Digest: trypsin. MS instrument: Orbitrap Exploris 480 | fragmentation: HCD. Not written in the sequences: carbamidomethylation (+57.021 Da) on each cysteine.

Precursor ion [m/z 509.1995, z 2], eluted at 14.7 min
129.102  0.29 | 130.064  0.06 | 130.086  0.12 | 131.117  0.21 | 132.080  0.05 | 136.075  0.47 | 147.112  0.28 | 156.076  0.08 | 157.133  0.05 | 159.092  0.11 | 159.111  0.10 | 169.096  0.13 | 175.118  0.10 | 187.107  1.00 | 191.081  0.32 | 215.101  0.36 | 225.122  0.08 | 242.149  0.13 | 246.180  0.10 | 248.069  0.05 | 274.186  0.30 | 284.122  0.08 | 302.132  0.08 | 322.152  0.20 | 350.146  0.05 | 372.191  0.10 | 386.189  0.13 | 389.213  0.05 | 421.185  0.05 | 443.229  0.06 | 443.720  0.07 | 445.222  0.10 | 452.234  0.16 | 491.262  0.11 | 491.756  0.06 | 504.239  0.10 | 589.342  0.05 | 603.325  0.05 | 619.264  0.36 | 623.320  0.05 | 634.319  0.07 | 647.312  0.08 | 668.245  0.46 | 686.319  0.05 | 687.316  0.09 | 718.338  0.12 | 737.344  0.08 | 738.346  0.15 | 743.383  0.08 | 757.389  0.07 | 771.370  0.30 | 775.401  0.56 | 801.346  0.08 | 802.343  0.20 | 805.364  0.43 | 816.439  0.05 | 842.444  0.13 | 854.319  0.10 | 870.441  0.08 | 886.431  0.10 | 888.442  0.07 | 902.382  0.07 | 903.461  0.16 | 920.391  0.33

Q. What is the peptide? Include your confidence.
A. YWSCCNK
Certainty: good

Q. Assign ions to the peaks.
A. 147.11 y1, 421.19 y3, 668.25 y5, 854.32 y6, 350.15 b2, 129.10 y1-H2O, 130.09 y1-NH3, 322.15 a2, 136.08 Y immonium, 159.09 W immonium

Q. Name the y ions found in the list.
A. y1, y3, y5 and y6.

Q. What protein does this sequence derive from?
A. Cysteine and histidine-rich domain-containing protein 1 (chp-1, G5EEI8), residues 185 to 191.